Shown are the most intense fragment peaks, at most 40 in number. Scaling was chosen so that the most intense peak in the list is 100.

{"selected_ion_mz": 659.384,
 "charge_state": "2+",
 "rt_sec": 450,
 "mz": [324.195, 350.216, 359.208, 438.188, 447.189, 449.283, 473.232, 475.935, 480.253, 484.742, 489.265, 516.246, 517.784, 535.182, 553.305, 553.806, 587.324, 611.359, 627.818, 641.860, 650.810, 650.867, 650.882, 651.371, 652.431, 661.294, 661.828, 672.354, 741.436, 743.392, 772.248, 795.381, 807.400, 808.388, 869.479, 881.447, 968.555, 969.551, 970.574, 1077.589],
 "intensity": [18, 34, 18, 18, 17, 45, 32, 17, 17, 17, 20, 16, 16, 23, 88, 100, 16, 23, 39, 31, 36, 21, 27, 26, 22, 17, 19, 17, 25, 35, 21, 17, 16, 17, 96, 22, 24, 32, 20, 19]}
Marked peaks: 741.44 y6 | 869.48 y7 | 968.56 y8 | 553.31 y9²⁺ | 350.22 b3 | 449.28 b4 | 650.88 precursor-NH3²⁺ | 553.81 y9²⁺ iso1
Best candidate: VLHVQLNRPNK (70%)
Precursor neutral mass: 1316.753 Da

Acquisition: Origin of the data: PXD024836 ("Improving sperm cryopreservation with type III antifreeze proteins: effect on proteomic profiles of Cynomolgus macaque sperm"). Sample details: organism: Macaca fascicularis; material: sperm. Proteins were subjected to digestion with trypsin. The mass spectrometer was timsTOF Pro.